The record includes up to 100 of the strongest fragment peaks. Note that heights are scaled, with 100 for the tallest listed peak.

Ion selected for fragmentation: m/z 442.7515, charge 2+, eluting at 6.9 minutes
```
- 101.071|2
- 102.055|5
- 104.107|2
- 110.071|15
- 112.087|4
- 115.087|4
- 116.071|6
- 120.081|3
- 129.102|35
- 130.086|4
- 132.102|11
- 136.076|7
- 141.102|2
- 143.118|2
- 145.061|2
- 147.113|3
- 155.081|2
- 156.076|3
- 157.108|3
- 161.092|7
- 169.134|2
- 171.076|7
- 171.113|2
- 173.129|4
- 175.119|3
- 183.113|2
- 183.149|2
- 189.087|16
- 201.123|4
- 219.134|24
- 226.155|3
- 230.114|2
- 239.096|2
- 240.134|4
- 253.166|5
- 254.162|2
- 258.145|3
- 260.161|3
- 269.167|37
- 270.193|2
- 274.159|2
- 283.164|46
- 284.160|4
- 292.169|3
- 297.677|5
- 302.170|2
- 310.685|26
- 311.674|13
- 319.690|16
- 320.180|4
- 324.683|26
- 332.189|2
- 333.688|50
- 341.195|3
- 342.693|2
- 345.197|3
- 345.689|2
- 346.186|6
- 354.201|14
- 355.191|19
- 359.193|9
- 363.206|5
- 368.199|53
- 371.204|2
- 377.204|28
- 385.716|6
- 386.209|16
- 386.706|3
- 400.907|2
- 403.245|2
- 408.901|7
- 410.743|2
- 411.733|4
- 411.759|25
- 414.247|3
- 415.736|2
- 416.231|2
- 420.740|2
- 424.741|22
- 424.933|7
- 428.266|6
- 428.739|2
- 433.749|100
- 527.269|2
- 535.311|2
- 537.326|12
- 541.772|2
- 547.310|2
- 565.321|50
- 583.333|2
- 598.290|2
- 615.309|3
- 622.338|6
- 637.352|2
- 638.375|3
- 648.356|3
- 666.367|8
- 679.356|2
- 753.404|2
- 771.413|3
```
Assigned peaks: [(132.102, "y(1)"), (219.134, "y(2)"), (320.180, "y(3)"), (615.309, "y(6)"), (771.413, "y(7)"), (386.209, "y(7)^2"), (270.193, "b(2)"), (428.266, "b(4)"), (565.321, "b(5)"), (283.164, "b(5)^2"), (666.367, "b(6)"), (333.688, "b(6)^2"), (753.404, "b(7)"), (377.204, "b(7)^2"), (201.123, "y(2)-H2O"), (302.170, "y(3)-H2O"), (253.166, "b(2)-NH3"), (547.310, "b(5)-H2O"), (274.159, "b(5)-H2O^2"), (648.356, "b(6)-H2O"), (324.683, "b(6)-H2O^2"), (368.199, "b(7)-H2O^2"), (537.326, "a(5)"), (638.375, "a(6)"), (433.749, "precursor-H2O^2"), (161.092, "int(TS-CO)"), (171.076, "int(TS-H2O)"), (189.087, "int(TS)"), (110.071, "H immonium"), (112.087, "R-NH3 immonium")]
Best candidate: LRASHTSL, probability 99%
Theoretical neutral mass: 883.4876 Da
Precursor mass error: +1.0 ppm
Species: Homo sapiens
Precursor neutral mass: 883.488 Da
Order taken from the database: A3-S4

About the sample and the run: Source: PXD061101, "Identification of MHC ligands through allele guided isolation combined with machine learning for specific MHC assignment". Species of origin: Homo sapiens. Experimental condition: strain: LP-1; material: cell line MHC class I immunopeptides; extract: 35% acetonitrile C18 elution. Enzyme field: none; sample not digested. Instrument: Q Exactive; fragmentation: HCD.